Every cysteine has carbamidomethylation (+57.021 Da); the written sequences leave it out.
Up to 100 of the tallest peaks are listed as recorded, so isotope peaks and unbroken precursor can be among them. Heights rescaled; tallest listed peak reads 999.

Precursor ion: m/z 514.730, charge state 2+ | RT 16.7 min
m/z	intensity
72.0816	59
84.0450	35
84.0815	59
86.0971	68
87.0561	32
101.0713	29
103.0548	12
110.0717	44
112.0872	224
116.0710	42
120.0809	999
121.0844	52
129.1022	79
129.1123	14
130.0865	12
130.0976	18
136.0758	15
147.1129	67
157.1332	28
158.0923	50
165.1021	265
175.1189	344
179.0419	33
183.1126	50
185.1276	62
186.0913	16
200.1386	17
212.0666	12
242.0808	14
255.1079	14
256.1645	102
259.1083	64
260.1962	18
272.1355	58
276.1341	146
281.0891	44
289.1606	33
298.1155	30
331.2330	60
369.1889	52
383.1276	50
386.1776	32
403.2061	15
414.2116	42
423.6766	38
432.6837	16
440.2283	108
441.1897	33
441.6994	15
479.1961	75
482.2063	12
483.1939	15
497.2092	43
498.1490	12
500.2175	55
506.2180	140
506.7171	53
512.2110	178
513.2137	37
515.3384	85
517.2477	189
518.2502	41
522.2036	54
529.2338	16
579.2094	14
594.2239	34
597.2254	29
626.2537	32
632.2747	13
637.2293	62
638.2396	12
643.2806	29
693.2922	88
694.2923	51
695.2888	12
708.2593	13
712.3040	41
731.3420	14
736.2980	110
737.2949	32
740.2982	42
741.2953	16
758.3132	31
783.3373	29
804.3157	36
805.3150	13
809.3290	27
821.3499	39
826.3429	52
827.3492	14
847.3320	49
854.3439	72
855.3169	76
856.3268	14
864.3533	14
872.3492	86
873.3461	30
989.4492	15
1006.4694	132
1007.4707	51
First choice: no peptide assigned
Precursor neutral mass: 1027.445 Da

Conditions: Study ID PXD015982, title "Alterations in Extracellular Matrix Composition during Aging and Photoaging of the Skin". Source species: Homo sapiens. The study examines how intrinsic aging and photoaging change the proteomic composition of the human dermal extracellular matrix. Skin from six donors in two groups (likely young and aged) was sampled at the hip, the inner arm (sun-protected) and the forearm (sun-exposed). Each sample was split into sequential cellular, soluble ECM and insoluble ECM fractions, which were analysed separately. Sample conditions: material: skin, forearm (sun-exposed); extract: cellular fraction (NaCl/CHAPS). Protease used: trypsin. The mass spectrometer was LTQ Orbitrap Velos.